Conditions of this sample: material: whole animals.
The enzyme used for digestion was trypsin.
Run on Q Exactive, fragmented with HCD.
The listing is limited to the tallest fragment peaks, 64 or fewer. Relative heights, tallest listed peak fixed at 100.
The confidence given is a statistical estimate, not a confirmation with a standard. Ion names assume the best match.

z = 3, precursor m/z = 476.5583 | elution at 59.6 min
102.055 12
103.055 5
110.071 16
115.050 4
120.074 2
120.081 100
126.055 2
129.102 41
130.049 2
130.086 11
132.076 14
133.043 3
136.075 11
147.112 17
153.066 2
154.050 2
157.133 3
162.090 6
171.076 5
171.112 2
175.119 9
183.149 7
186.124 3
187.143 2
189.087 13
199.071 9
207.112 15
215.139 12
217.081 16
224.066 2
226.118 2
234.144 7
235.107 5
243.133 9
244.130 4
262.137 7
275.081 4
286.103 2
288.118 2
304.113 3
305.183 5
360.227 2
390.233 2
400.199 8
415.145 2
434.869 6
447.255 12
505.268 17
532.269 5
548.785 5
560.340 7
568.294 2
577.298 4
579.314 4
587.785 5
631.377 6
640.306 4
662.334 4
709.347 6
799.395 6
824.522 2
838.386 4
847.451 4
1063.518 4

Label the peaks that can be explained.
y1 +K (147.112), y2 +S (234.144), y3 +A (305.183), y6 +DEI (662.334), y7 +H (799.395), y7²⁺ (400.199), y9²⁺ +PI (505.268), y10²⁺ +S (548.785), y11²⁺ +G (577.298), b2 +NC(cam) (275.081), y1-H2O (129.102), y1-NH3 (130.086), y11-H2O²⁺ (568.294), Imm-E (102.055), Imm-H (110.071), Imm-C(cam) (133.043)

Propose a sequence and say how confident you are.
{"NC(cam)GSPIHDEIASK": 0.99}

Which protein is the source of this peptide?
Hepatocyte growth factor-regulated tyrosine kinase substrate (TRIADDRAFT_20773, B3RN18, Trichoplax adhaerens), residues 87 to 99.

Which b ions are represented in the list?
b2.